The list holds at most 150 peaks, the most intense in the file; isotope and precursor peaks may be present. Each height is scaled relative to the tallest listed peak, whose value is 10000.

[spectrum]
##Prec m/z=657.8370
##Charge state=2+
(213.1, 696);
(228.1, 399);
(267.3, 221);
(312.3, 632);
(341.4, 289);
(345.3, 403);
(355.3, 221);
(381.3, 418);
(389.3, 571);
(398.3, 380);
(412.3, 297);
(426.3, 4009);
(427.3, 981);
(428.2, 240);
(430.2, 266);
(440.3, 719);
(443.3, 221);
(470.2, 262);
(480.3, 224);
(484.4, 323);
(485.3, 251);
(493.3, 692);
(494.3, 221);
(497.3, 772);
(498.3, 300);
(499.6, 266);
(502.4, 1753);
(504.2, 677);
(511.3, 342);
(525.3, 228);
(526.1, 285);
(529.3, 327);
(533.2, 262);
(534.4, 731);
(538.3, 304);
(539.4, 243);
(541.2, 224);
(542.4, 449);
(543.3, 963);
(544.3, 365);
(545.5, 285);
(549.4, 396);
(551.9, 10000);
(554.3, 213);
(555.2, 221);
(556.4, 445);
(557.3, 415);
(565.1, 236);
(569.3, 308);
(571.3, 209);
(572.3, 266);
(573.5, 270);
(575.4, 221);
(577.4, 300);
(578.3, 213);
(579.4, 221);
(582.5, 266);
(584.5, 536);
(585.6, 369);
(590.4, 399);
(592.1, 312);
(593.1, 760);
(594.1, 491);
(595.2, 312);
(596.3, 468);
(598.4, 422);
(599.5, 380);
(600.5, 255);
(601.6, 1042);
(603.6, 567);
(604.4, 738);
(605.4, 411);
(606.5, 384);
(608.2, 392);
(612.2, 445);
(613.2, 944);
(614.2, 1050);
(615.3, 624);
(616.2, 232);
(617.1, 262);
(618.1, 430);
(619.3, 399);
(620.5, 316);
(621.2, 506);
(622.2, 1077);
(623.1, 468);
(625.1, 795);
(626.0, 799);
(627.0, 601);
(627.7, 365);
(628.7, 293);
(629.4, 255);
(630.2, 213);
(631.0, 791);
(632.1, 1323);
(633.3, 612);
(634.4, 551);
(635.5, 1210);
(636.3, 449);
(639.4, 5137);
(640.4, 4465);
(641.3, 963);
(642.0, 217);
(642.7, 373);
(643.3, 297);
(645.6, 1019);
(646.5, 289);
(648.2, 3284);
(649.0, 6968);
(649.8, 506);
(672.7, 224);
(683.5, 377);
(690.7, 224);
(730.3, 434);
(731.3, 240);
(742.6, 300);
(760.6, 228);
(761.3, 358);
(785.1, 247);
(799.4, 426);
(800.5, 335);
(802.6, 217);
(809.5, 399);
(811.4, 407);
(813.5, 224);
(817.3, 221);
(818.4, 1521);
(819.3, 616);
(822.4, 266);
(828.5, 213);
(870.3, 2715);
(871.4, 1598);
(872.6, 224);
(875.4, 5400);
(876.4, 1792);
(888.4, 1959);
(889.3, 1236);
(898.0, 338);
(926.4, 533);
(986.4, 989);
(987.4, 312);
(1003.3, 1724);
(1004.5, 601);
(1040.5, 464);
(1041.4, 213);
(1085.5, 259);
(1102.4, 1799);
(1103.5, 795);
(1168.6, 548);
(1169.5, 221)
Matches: {"IVVQGGEQDNQK": 0.99}
Elemental formula: C54H91N17O21
Precursor mass error: +1.4 ppm
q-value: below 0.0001
Order not shown by the fragments: Q11-K12
Labelled peaks: 213.1 b2, 440.3 b4, 497.3 b5, 498.3 b5 13C, 502.4 y9++, 504.2 y4, 551.9 y10++, 554.3 b6, 601.6 y11++, 614.2 y5-H2O, 632.1 y5, 649.0 prec-H2O++, 761.3 y6, 811.4 b8, 818.4 y7, 819.3 y7 13C, 875.4 y8, 876.4 y8 13C, 926.4 b9, 986.4 y9-NH3, 987.4 y9-NH3 13C, 1003.3 y9, 1004.5 y9 13C, 1040.5 b10, 1041.4 b10 13C, 1102.4 y10, 1103.5 y10 13C

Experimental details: The sample comes from Magallana gigas. Peptides were produced with trypsin as the protease. Fragments were measured at unit resolution, so match them within 0.5 m/z.